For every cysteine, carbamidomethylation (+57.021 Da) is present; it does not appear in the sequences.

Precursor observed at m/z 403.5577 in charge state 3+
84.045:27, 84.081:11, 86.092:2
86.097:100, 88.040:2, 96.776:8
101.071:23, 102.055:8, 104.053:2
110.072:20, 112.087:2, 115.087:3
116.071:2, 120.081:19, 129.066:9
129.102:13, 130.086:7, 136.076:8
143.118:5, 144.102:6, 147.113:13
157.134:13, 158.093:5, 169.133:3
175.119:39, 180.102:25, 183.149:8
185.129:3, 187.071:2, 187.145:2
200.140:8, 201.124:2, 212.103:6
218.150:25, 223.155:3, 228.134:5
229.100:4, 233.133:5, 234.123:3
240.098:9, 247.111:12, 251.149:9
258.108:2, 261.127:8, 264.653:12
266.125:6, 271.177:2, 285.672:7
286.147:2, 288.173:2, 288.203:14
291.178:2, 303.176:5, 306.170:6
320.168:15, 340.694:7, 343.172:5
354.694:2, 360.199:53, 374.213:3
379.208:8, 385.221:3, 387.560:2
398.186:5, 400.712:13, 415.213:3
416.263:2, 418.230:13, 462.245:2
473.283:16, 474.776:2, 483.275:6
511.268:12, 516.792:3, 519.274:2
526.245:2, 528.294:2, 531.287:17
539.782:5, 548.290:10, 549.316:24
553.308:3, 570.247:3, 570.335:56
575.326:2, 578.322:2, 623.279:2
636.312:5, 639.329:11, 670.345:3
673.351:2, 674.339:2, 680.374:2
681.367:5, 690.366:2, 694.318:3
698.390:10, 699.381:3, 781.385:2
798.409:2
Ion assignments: {"175.119": "y1 +R", "303.176": "y3 +GA", "360.199": "y4 +G", "473.283": "y5 +L", "570.335": "y6 +P", "285.672": "y6(2+)", "698.390": "y7 +Q", "418.230": "y8(2+) +H", "474.776": "y9(2+) +I", "548.290": "y10(2+) +M(+15.99)", "261.127": "b2 +IM(+15.99)", "374.213": "b3 +I", "511.268": "b4 +H", "639.329": "b5 +Q", "320.168": "b5(2+)", "158.093": "y1-17", "286.147": "y3-17", "343.172": "y4-17", "553.308": "y6-17", "681.367": "y7-17", "539.782": "y10-17(2+)", "575.326": "b5-64", "233.133": "a2", "483.275": "a4", "129.066": "int. GA", "223.155": "int. IH-28", "228.134": "int. LGG", "251.149": "int. IH", "266.125": "int. HQ", "379.208": "int. IHQ", "398.186": "int. M(+15.99)IH", "526.245": "int. M(+15.99)IHQ", "84.045": "immonium Q-17", "86.097": "immonium L/I", "101.071": "immonium Q", "104.053": "immonium M", "110.072": "immonium H", "112.087": "immonium R-17"}
Best hit: IM(+15.99)IHQPLGGAR, probability 99%
Calculated mass: 1207.6496 Da; Mass error: +1.4 ppm; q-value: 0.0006; Precursor neutral mass: 1207.651 Da

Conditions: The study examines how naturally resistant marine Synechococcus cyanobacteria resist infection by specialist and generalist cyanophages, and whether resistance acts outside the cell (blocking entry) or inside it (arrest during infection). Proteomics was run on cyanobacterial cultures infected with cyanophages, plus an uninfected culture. Sample details: organism: Synechococcus; treatment: cyanophage infection. Proteins were cut into peptides with trypsin. Data were collected with HCD fragmentation on Q Exactive.